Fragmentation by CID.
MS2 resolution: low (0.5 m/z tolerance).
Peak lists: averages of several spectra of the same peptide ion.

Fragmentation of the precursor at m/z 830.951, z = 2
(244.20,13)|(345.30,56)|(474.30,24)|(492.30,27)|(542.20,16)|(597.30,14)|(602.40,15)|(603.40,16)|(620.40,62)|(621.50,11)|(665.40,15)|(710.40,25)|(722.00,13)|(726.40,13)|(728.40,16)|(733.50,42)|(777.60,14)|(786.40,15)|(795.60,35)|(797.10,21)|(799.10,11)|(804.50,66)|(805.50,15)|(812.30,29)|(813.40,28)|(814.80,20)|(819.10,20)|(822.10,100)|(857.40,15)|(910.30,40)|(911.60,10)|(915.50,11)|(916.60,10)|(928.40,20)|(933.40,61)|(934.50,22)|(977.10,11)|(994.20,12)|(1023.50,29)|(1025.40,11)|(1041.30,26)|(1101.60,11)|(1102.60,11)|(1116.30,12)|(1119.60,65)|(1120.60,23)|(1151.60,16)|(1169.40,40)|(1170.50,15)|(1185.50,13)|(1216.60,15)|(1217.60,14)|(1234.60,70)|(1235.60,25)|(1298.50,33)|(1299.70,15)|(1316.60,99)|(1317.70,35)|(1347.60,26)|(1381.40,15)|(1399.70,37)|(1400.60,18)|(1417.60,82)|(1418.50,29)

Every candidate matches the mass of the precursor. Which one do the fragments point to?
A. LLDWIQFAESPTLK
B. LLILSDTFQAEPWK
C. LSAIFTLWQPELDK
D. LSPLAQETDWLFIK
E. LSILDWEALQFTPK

It is E, LSILDWEALQFTPK. The counts of b and y ions that match are 2 for A, 1 for B, 2 for C, 0 for D and 18 for E.

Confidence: 0.99
Annotated peaks:
| m/z | ion |
|---|---|
| 244.20 | y2 |
| 345.30 | y3 |
| 492.30 | y4 |
| 620.40 | y5 |
| 733.50 | y6 |
| 804.50 | y7 |
| 933.40 | y8 |
| 1119.60 | y9 |
| 1234.60 | y10 |
| 1347.60 | y11 |
| 542.20 | b5 |
| 728.40 | b6 |
| 857.40 | b7 |
| 928.40 | b8 |
| 1169.40 | b10 |
| 1316.60 | b11 |
| 1417.60 | b12 |
| 474.30 | y4-H2O |
| 602.40 | y5-H2O |
| 603.40 | y5-NH3 |
| 786.40 | y7-H2O |
| 915.50 | y8-H2O |
| 1101.60 | y9-H2O |
| 1216.60 | y10-H2O |
| 710.40 | b6-H2O |
| 1023.50 | b9-H2O |
| 1151.60 | b10-H2O |
| 1399.70 | b12-H2O |
| 822.10 | precursor-H2O 2+ |
| 621.50 | y5 M+1 |
| 805.50 | y7 M+1 |
| 934.50 | y8 M+1 |
| 1120.60 | y9 M+1 |
| 1170.50 | b10 M+1 |
| 1217.60 | y10-H2O M+1 |
| 1235.60 | y10 M+1 |
| 1317.70 | b11 M+1 |
| 1400.60 | b12-H2O M+1 |
| 1418.50 | b12 M+1 |